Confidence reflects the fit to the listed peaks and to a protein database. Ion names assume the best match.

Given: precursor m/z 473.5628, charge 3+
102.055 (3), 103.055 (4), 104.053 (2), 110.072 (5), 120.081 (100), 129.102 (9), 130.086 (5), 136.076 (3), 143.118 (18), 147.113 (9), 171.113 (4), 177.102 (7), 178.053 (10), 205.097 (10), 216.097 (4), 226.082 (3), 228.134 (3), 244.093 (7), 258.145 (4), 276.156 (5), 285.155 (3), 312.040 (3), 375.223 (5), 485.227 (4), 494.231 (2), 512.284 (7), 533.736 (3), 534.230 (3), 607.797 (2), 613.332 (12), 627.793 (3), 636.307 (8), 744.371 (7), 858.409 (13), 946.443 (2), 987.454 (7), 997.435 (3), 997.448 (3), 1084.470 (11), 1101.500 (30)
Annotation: 147.113 [y1 +K] | 276.156 [y2 +E] | 375.223 [y3 +V] | 512.284 [y4 +H] | 613.332 [y5 +T] | 744.371 [y6 +M] | 858.409 [y7 +N] | 987.454 [y8 +E] | 494.231 [y8²⁺] | 1101.500 [y9 +N] | 607.797 [y10²⁺ +I] | 636.307 [y11²⁺ +G] | 205.097 [b2 +FG] | 129.102 [y1-H2O] | 130.086 [y1-NH3] | 258.145 [y2-H2O] | 485.227 [y8-H2O²⁺] | 1084.470 [y9-NH3] | 177.102 [a2] | 143.118 [GI-CO internal] | 171.113 [GI internal] | 216.097 [NE-CO internal] | 226.082 [NE-H2O internal] | 228.134 [IN internal] | 244.093 [NE internal] | 285.155 [GIN internal] | 102.055 [immonium E] | 104.053 [immonium M] | 110.072 [immonium H] | 120.081 [immonium F]
Rank 1: FGINENMTHVEK
Certainty: very strong, 99%
PTMs: none; Formula: C61H95N17O20S; Calculated mass: 1417.6660 Da; Mass error: +0.4 ppm; Explained intensity: 89%; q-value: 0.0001; Species: Escherichia coli; Measured neutral mass: 1417.667 Da; Order taken from the database: none

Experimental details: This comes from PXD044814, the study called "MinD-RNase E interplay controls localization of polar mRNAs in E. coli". Source species: Escherichia coli. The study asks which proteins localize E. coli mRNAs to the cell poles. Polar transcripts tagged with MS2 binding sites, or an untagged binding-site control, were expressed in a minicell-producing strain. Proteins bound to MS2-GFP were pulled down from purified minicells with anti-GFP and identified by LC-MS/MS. The sample: strain: chi1488 (minicell-producing); material: minicells (cell poles); extract: anti-GFP pull-down of MS2-GFP-bound RNA, on-bead tryptic digest. Proteins were subjected to digestion with trypsin. The instrument in this experiment was Q Exactive Plus. Note that fragments of known charge are reported as if singly charged.